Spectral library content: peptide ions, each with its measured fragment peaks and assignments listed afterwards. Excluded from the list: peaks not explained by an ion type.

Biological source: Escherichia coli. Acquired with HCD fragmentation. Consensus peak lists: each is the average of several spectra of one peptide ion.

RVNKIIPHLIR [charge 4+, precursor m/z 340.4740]
MZ = 110.072 y = 100 label = imm(H)
MZ = 112.088 y = 12 label = imm(R-NH3)
MZ = 120.082 y = 16 label = b2-NH3++
MZ = 157.110 y = 9 label = y1-H2O
MZ = 175.120 y = 37 label = y1
MZ = 207.125 y = 11 label = int. PH-CO
MZ = 228.183 y = 14 label = a2
MZ = 235.121 y = 41 label = int. PH
MZ = 241.149 y = 11 label = b4-NH3++
MZ = 256.178 y = 15 label = b2
MZ = 269.679 y = 33 label = y4++
MZ = 288.206 y = 26 label = y2
MZ = 297.200 y = 9 label = b5-H2O++
MZ = 297.695 y = 15 label = b5-NH3++
MZ = 318.206 y = 58 label = y5++
MZ = 336.219 y = 12 label = p-NH3++++
MZ = 370.223 y = 13 label = b3
MZ = 401.290 y = 39 label = y3
MZ = 498.320 y = 16 label = b4
MZ = 538.349 y = 13 label = y4
MZ = 635.403 y = 30 label = y5
How sure: 99%

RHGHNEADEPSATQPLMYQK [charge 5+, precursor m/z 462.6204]
MZ = 167.082 y = 7 label = int. PS-H2O
MZ = 183.150 y = 13 label = int. PL-CO
MZ = 185.092 y = 8 label = int. PS
MZ = 211.144 y = 8 label = int. PL
MZ = 230.114 y = 9 label = int. TQ
MZ = 257.161 y = 19 label = y2-H2O
MZ = 258.145 y = 24 label = y2-NH3
MZ = 275.172 y = 14 label = y2
MZ = 292.129 y = 11 label = int. YQ
MZ = 294.167 y = 10 label = b2
MZ = 301.649 y = 23 label = b5++
MZ = 351.188 y = 6 label = b3
MZ = 366.170 y = 36 label = b6++
MZ = 401.689 y = 21 label = b7++
MZ = 423.169 y = 6 label = int. MYQ
MZ = 438.234 y = 25 label = y3
MZ = 450.198 y = 15 label = b8-H2O++
MZ = 450.690 y = 9 label = b8-NH3++
MZ = 459.202 y = 100 label = b8++
MZ = 488.248 y = 17 label = b4
MZ = 514.718 y = 6 label = b9-H2O++
MZ = 523.723 y = 77 label = b9++
MZ = 569.275 y = 56 label = y4
MZ = 572.251 y = 6 label = b10++
MZ = 606.761 y = 30 label = b11-H2O++
MZ = 615.765 y = 11 label = b11++
MZ = 642.280 y = 16 label = b12-H2O++
MZ = 682.358 y = 7 label = y5
MZ = 692.803 y = 6 label = b13-H2O++
MZ = 731.332 y = 6 label = b6
MZ = 779.413 y = 28 label = y6
MZ = 802.369 y = 7 label = b7
MZ = 917.395 y = 17 label = b8
MZ = 1046.439 y = 17 label = b9
How sure: 99%

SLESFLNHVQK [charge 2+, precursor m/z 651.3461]
MZ = 101.071 y = 2 label = imm(Q)
MZ = 102.055 y = 6 label = imm(E)
MZ = 110.072 y = 8 label = imm(H)
MZ = 120.081 y = 10 label = imm(F)
MZ = 129.102 y = 9 label = y1-H2O
MZ = 130.086 y = 7 label = y1-NH3
MZ = 147.113 y = 11 label = y1
MZ = 173.128 y = 100 label = a2
MZ = 189.087 y = 2 label = int. ES-CO
MZ = 199.071 y = 4 label = int. ES-H2O
MZ = 201.123 y = 38 label = b2
MZ = 207.113 y = 3 label = int. SF-CO
MZ = 215.139 y = 3 label = int. LE-CO
MZ = 217.082 y = 3 label = int. ES
MZ = 235.107 y = 2 label = int. SF
MZ = 237.134 y = 2 label = int. HV
MZ = 243.134 y = 3 label = int. LE
MZ = 252.109 y = 3 label = int. NH
MZ = 257.161 y = 4 label = y2-H2O
MZ = 258.145 y = 6 label = y2-NH3
MZ = 275.171 y = 6 label = y2
MZ = 312.155 y = 2 label = b3-H2O
MZ = 330.165 y = 6 label = b3
MZ = 351.177 y = 4 label = int. NHV
MZ = 374.239 y = 5 label = y3
MZ = 399.186 y = 2 label = b4-H2O
MZ = 417.197 y = 2 label = b4
MZ = 464.261 y = 3 label = int. LNHV
MZ = 486.767 y = 1 label = y8++
MZ = 511.298 y = 7 label = y4
MZ = 542.283 y = 2 label = y9-H2O++
MZ = 546.256 y = 1 label = b5-H2O
MZ = 551.288 y = 1 label = y9++
MZ = 608.315 y = 2 label = y5-NH3
MZ = 625.341 y = 9 label = y5
MZ = 738.424 y = 9 label = y6
MZ = 885.494 y = 7 label = y7
MZ = 928.452 y = 2 label = b8
MZ = 972.526 y = 14 label = y8
MZ = 1027.520 y = 1 label = b9
MZ = 1083.557 y = 3 label = y9-H2O
MZ = 1101.568 y = 11 label = y9
How sure: 99%